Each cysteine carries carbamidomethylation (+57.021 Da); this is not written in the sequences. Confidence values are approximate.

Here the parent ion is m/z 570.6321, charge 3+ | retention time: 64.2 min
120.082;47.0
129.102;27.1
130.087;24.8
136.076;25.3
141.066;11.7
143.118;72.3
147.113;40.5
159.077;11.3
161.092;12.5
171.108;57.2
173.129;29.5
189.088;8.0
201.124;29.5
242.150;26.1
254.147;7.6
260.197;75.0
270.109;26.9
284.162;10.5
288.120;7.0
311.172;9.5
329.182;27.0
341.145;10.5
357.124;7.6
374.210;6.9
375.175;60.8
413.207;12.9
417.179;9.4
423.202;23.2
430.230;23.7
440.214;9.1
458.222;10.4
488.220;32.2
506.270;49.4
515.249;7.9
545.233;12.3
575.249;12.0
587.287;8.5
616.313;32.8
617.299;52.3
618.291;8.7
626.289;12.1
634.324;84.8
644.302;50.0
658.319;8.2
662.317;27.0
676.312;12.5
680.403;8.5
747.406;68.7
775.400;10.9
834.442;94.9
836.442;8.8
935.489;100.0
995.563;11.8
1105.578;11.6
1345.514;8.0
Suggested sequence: VAGTEFGITSLQMDIK
Estimated confidence: 0.99
PTMs: none | Elemental formula: C75H124N18O25S | Error: +2.3 ppm | Share of listed intensity explained: 77% | Bonds covered: 10 of 15 | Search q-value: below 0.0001 | Protein match: Polyribonucleotide nucleotidyltransferase (pnp, Q57A96) | Protein's organism: Brucella abortus | Measured neutral mass: 1708.874 Da
Matched peaks:
imm. F	120.082
y_1-H2O	129.102
y_1-NH3	130.087
int(GT-H2O)	141.066
a_2	143.118
y_1	147.113
int(GT)	159.077
int(TS-CO)	161.092
int(SL-CO)	173.129
int(TS)	189.088
int(SL)	201.124
int(LQ)	242.150
y_2	260.197
int(GTE-H2O)	270.109
int(GTE)	288.120
b_4-H2O	311.172
b_4	329.182
y_6++	374.210
a_5	430.230
b_5-H2O	440.214
b_5	458.222
int(LQMD)	488.220
y_4	506.270
b_6-H2O	587.287
y_5-H2O	616.313
y_5-NH3	617.299
y_5	634.324
b_7-H2O	644.302
b_7	662.317
y_6	747.406
b_8	775.400
y_7	834.442
y_8	935.489

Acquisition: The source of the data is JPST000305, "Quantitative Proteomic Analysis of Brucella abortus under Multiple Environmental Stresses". Sample species: Brucella abortus. Conditions of this sample: strain: 104-M; material: cells. The digesting enzyme was trypsin. The instrument in this experiment was Q Exactive.